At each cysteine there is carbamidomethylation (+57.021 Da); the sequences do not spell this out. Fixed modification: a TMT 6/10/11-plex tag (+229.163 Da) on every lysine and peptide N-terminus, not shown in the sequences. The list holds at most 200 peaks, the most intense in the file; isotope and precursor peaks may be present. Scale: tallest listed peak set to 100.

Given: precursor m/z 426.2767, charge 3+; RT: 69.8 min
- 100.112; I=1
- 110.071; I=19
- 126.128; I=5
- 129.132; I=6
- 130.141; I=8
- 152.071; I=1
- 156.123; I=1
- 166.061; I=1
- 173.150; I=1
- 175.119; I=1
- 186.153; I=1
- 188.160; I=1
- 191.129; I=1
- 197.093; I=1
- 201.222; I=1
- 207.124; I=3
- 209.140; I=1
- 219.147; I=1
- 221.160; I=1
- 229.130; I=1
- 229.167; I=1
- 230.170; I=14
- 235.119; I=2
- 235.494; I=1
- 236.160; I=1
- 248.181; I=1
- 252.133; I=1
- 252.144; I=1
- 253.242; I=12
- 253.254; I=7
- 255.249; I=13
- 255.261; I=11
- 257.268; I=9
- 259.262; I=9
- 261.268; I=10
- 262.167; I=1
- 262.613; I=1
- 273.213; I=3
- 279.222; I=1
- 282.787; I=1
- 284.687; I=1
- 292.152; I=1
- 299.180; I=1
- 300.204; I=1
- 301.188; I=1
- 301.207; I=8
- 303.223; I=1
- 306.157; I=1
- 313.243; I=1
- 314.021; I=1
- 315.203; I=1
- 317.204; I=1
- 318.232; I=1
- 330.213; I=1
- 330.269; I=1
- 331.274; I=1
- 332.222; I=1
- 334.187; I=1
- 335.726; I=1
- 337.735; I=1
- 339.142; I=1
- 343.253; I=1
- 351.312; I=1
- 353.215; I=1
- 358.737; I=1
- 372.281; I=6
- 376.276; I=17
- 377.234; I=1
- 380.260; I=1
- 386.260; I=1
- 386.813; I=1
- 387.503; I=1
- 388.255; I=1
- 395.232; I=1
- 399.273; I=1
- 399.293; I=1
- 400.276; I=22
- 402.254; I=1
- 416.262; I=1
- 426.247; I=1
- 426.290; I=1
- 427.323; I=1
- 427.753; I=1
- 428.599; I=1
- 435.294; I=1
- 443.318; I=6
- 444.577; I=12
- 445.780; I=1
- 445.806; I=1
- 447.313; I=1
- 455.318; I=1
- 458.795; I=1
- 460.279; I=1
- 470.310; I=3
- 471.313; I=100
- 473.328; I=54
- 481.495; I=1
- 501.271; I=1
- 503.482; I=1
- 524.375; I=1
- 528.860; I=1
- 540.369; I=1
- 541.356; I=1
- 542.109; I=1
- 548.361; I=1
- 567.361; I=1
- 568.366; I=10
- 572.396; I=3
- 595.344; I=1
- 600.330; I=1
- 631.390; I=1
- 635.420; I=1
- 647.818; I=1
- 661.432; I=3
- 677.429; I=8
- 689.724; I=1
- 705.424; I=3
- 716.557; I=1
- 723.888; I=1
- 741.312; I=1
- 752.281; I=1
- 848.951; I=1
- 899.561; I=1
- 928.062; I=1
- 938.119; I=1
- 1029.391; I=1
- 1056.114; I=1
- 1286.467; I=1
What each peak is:
110.071: immonium H
126.128: reporter
129.132: reporter
130.141: reporter
207.124: PH-CO internal
230.170: whole tag
235.119: PH internal
273.213: a1+
301.207: b1+
306.157: APH internal
334.187: PHV internal
353.215: b5++
372.281: a2+
376.276: y1+
400.276: b2+
443.318: a3+
455.318: y2-H2O+
471.313: b3+
473.328: y2+
540.369: a4+
568.366: b4+
572.396: y3+
677.429: a5+
705.424: b5+
Ranked matches:
* AVAPHVPK (confident)
Mods: only the fixed ones
Chemical formula: C54[13C]8H103N13[15N]2O13
Theoretical neutral mass: 1275.8069 Da
Mass error: +1.1 ppm
Share of listed intensity explained: 69%
Bond coverage: 7 of 7
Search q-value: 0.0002
Protein: Small subunit ribosomal protein S36 (MGAL_10B054057, A0A8B6EXV5)
Residues: 10-17
Protein's organism: Mytilus galloprovincialis
Observed mass: 1275.808 Da

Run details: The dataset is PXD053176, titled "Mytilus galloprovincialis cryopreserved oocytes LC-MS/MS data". Sample organism: Mytilus galloprovincialis. Conditions of this sample: material: oocytes; multiplexed conditions: seawater control, DMSO 1.5 M, ethylene glycol 1.5 M, each cryoprotectant with flash freezing or monitored slow freezing; fraction: 6. The digestion used trypsin. Note that the instrument was LTQ Orbitrap Elite.